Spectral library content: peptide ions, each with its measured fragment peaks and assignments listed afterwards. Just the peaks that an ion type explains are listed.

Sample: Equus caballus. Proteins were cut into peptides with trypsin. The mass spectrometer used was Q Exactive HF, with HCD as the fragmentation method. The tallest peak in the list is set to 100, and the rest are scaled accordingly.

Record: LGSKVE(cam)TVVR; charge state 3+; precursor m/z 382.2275
1. Peak: 759.437 / 100.0 [y6]
2. Peak: 660.368 / 97.5 [y5]
3. Peak: 516.297 / 35.5 [y9^2]
4. Peak: 474.305 / 36.8 [y4]
5. Peak: 444.270 / 12.8 [y7^2]
6. Peak: 372.225 / 17.7 [int(GSKV)]
7. Peak: 274.188 / 10.7 [y2]
8. Peak: 258.144 / 22.9 [b3]
9. Peak: 175.119 / 67.7 [y1]
10. Peak: 158.093 / 12.4 [y1-17]
11. Peak: 143.118 / 52.7 [a2]
Confidence in the match: 90%